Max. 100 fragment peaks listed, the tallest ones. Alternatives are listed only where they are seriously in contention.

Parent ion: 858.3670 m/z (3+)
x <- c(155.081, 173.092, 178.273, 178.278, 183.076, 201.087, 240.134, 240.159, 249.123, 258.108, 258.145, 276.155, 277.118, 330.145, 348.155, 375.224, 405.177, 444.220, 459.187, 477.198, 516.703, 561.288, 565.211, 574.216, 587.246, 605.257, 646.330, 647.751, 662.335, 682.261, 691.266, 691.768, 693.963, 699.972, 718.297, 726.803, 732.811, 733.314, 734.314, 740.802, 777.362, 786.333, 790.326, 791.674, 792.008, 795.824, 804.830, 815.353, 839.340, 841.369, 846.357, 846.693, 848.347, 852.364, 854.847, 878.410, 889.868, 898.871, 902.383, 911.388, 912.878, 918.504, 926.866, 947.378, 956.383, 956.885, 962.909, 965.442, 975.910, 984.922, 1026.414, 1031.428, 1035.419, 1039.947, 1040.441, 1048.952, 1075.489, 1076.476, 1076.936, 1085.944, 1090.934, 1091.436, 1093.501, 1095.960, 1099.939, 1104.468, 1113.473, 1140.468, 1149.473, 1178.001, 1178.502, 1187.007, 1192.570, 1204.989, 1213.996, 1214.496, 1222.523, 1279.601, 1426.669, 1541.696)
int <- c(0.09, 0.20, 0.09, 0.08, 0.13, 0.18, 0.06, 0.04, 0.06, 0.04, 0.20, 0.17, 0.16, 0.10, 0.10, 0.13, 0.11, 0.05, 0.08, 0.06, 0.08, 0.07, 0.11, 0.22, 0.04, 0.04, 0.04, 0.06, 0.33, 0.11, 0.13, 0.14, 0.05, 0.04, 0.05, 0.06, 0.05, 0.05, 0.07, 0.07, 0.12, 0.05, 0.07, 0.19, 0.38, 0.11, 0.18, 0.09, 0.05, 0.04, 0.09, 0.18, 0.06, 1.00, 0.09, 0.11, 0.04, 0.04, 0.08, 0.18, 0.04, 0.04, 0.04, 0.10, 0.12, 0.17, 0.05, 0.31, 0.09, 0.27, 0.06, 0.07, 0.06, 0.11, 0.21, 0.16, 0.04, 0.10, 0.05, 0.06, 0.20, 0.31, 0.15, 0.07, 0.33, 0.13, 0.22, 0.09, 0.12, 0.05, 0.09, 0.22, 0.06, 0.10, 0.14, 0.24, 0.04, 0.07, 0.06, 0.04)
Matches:
* EAFEQFLEDFSVQSTDTGEVEK, carrying a calcium ion in place of two protons (+37.947 Da) at an undetermined site (high, 90%)
Source protein: DNA replication licensing factor MCM6 (MCM6, P53091); Position in protein: 113-134; Taxon: Saccharomyces cerevisiae; Observed mass: 2572.079 Da
Annotation: {"y2+": 276.155, "y3+": 375.224, "y5+": 561.288, "y6+": 662.335, "y7+": 777.362, "y8+": 878.410, "y9+": 965.442, "y10+": 1093.501, "y11+": 1192.570, "y12+": 1279.601, "y13+": 1426.669, "y14+": 1541.696, "y15++": 854.847, "y16++": 911.388, "y17++": 984.922, "y18++": 1048.952, "y19++": 1113.473, "y20++": 1187.007, "y20+++": 791.674, "y21++": 1222.523, "y21+++": 815.353, "b2+": 201.087, "b3+": 348.155, "b4+": 477.198, "b5+": 605.257, "y2-H2O+": 258.145, "y10-H2O+": 1075.489, "y10-NH3+": 1076.476, "y16-H2O++": 902.383, "y17-H2O++": 975.910, "y18-H2O++": 1039.947, "y18-NH3++": 1040.441, "y19-H2O++": 1104.468, "y20-H2O++": 1178.001, "y20-NH3++": 1178.502, "b2-H2O+": 183.076, "b3-H2O+": 330.145, "b4-H2O+": 459.187, "b5-H2O+": 587.246, "b6-H2O+": 734.314, "a2+": 173.092, "precursor-H2O+++": 852.364, "int FE-CO": 249.123, "int EQ": 258.108, "int FE": 277.118, "int FEQ": 405.177, "y20+++ iso1": 792.008}

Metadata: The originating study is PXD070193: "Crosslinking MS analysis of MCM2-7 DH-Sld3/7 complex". Sample species: Saccharomyces cerevisiae. Sample details: run type: fraction series; material: purified MCM2-7 double hexamer-Sld3/Sld7 protein complex; treatment: BS3 crosslinking; dose: 5 mM BS3; extract: tryptic peptides, size exclusion enriched crosslinked peptides; fraction: SEC fraction 8. Protein cleavage by trypsin. These spectra were measured on Orbitrap Fusion Lumos.